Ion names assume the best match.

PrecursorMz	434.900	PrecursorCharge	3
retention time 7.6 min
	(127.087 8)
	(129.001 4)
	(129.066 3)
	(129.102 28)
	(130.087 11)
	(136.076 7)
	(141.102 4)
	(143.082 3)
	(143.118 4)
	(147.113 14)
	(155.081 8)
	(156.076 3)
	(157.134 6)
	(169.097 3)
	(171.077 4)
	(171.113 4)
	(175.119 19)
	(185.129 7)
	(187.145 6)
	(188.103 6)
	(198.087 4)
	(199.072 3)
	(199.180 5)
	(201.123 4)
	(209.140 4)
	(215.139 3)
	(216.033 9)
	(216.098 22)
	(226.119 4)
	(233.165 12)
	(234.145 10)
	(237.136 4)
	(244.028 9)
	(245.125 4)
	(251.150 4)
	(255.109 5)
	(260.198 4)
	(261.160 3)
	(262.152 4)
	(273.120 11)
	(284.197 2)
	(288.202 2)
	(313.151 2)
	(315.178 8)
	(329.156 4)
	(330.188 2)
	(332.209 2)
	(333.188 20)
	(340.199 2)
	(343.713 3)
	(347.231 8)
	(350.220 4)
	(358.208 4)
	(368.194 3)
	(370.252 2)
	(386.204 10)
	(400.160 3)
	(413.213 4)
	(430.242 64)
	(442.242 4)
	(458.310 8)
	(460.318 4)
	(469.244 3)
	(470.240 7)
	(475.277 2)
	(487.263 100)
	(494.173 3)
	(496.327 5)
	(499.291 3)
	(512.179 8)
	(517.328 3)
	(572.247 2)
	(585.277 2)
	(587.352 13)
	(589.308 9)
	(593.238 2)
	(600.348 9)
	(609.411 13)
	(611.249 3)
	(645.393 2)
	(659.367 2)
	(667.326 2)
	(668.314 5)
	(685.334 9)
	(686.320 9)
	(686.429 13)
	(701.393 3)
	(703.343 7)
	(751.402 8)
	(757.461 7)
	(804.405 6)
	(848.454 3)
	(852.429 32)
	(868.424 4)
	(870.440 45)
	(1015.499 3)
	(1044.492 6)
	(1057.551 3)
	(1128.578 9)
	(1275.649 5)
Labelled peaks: 487.263 is y5 | 430.242 is y4 | 216.098 is b2 | 333.188 is y3 | 175.119 is y1 | 273.120 is b3 | 386.204 is b4 | 600.348 is y6 | 685.334 is b7-H2O | 1128.578 is b12 | 686.320 is b7-NH3 | 315.178 is y3-H2O | 155.081 is internal-GP | 127.087 is internal-GP-CO | 703.343 is b7 | 470.240 is y5-NH3 | 188.103 is a2 | 804.405 is y8 | 187.145 is internal-TI-CO | 255.109 is b3-H2O | 143.118 is internal-GI-CO | 245.125 is a3 | 226.119 is internal-GPA | 413.213 is y4-NH3 | 358.208 is a4 | 141.102 is internal-PA-CO | 198.087 is b2-H2O | 171.113 is internal-GI | 262.152 is y2 | 499.291 is b5 | 199.072 is b2-NH3 | 169.097 is internal-PA | 368.194 is b4-H2O | 215.139 is internal-TI | 701.393 is y7 | 284.197 is internal-GII | 313.151 is internal-GPAS | 585.277 is b6-NH3
Peptide matches:
- NTGIICTIGPASR (99%)
Mods: none | Calculated monoisotopic mass: 1301.6762 Da | Share of listed intensity explained: 50% | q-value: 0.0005 | Source protein: Pyruvate kinase (A0A0D9SBD1) | Observed mass: 1301.678 Da

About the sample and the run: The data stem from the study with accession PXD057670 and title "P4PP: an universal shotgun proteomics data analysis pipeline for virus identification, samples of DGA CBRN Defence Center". Conditions of this sample: strain: Vero; material: cell culture supernatant; extract: SP3 bead-based trypsin digest. Proteolysis was carried out with trypsin. The instrument was Q Exactive.